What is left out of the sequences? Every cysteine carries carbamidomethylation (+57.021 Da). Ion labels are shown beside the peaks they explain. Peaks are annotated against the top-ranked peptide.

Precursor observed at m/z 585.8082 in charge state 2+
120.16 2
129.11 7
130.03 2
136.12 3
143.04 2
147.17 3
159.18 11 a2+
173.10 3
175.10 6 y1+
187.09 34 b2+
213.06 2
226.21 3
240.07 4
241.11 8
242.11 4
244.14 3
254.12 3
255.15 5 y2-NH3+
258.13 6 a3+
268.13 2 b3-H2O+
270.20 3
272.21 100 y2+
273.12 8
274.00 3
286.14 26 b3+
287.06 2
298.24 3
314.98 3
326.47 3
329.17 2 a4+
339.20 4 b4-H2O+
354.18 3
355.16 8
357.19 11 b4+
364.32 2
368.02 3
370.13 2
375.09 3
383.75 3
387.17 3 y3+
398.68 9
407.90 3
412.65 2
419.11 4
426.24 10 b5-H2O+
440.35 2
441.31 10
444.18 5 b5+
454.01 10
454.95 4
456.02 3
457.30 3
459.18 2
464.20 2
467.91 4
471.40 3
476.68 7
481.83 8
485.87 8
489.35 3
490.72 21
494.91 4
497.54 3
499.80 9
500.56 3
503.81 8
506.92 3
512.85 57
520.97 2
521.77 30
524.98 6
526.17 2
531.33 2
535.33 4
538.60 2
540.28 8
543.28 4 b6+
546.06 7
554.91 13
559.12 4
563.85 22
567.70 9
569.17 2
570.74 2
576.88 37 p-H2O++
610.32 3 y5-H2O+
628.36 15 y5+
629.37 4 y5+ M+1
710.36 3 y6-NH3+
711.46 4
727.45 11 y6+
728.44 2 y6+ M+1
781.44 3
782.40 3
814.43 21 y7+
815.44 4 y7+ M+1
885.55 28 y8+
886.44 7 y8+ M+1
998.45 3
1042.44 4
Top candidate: DAVASVQIDPR, firm
Modified residues: none; Calculated monoisotopic mass: 1169.6041 Da; Matched intensity: 46%; Backbone bonds with an ion: 8 of 10; Measured neutral mass: 1169.602 Da

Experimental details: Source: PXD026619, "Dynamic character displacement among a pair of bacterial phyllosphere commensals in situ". Species listed for the study: Rhizobium sp. Leaf68 and Sphingomonas sp. Leaf257. Protease: trypsin. Precursors were fragmented using HCD; instrument: Orbitrap Fusion. Fragment m/z values are accurate only to about 0.5.